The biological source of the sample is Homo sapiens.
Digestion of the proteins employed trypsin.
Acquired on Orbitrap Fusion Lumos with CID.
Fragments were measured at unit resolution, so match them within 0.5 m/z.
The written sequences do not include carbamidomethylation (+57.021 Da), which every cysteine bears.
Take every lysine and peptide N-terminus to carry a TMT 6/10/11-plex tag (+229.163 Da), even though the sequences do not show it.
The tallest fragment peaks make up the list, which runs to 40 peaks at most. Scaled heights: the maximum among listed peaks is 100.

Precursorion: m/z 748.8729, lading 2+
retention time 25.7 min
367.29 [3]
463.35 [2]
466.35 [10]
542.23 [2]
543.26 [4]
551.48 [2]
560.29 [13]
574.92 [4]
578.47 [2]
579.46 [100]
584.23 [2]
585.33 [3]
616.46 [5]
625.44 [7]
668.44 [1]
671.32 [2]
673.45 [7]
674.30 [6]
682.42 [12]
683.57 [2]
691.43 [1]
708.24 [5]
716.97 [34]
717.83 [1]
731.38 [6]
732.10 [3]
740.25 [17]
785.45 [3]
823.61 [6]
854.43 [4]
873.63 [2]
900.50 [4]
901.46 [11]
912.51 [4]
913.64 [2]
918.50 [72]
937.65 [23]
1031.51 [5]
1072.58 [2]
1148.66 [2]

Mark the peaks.
560.29	y5
918.50	y8 +PM[+15.9949]N
1031.51	y9 +I
367.29	b1 +H
466.35	b2 +V
579.46	b3 +I
823.61	b5 +PM[+15.9949]
937.65	b6 +N
1148.66	b8 +PN
574.92	b8^2+
625.44	b9^2+ +T
682.42	b10^2+ +N
542.23	y5-H2O
543.26	y5-NH3
900.50	y8-H2O
901.46	y8-NH3
551.48	a3
740.25	p-H2O^2+

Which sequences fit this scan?
HVIPM[+15.9949]NPNTND (99%)

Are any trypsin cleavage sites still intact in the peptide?
It has none.